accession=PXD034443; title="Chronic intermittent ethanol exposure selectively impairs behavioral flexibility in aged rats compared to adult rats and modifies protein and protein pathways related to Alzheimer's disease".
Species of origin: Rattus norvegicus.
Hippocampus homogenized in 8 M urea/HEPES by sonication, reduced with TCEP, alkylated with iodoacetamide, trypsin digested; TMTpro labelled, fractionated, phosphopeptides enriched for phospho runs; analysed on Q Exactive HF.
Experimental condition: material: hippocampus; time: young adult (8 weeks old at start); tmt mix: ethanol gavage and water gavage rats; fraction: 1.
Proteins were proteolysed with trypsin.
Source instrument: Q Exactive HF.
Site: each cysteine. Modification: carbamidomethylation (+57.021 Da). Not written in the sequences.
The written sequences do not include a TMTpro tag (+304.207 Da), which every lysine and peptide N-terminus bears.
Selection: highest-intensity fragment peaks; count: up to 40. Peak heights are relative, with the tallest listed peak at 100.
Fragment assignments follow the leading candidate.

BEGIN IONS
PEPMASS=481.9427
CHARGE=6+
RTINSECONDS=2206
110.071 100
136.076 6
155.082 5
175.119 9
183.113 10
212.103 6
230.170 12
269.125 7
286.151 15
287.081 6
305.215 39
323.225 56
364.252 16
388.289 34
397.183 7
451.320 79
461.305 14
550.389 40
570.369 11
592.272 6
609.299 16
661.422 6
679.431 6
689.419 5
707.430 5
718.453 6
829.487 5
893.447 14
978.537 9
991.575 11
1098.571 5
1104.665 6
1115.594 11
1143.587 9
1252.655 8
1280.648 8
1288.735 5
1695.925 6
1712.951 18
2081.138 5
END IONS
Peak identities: {"y1": 451.320, "y2": 550.389, "y3": 679.431, "b3": 609.299, "b6": 893.447, "b8": 1143.587, "b9": 1280.648, "b10": 1712.951, "y3-H2O": 661.422, "b10-NH3": 1695.925, "a8": 1115.594, "a9": 1252.655, "int. PG": 155.082, "int. PGG": 212.103, "int. PGGG": 269.125, "int. PGGGQ": 397.183, "int. HK": 570.369, "int. HHK": 707.430, "imm H": 110.071, "cleaved tag": 305.215}
Interpretation: CGSLGNIHHKPGGGQVEVK
Posterior probability: 90%
Alternative assignments: none close
Modified residues: only the fixed ones
Molecular formula: C107[13C]21H211N31[15N]6O35S
Calculated monoisotopic mass: 2885.6116 Da
Share of listed intensity explained: 63%
Cleavages seen: 8 of 18
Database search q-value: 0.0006
Neutral mass: 2885.613 Da
Residues whose order the peaks leave open: C1-S3, L4-N6, I7-H8, P11-V16